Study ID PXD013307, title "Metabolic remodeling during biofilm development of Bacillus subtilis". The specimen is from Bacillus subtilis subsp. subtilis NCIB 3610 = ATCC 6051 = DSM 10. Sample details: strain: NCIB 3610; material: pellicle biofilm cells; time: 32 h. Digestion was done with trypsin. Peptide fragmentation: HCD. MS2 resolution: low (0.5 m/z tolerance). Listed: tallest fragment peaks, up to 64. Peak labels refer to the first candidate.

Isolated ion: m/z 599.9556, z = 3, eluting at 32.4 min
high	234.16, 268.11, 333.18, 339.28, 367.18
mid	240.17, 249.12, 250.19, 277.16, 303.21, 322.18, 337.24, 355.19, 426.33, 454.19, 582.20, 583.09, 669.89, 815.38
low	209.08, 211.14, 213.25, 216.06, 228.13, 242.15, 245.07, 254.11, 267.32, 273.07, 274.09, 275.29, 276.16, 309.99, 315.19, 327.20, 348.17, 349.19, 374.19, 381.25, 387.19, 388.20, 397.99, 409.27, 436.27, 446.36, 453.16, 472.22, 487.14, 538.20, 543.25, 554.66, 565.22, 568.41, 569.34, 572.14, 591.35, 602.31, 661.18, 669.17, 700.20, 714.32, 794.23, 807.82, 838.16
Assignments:
700.20 → y6
669.17 → y12++
348.17 → b3 +ALY
Sequence: ALYIAENGEHAMSYTK
Confidence in the match: 90%
PTMs: none | Theoretical neutral mass: 1796.8403 Da | Precursor mass error: +2.6 ppm | Share of listed intensity explained: 3% | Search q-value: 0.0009 | Organism: Bacillus subtilis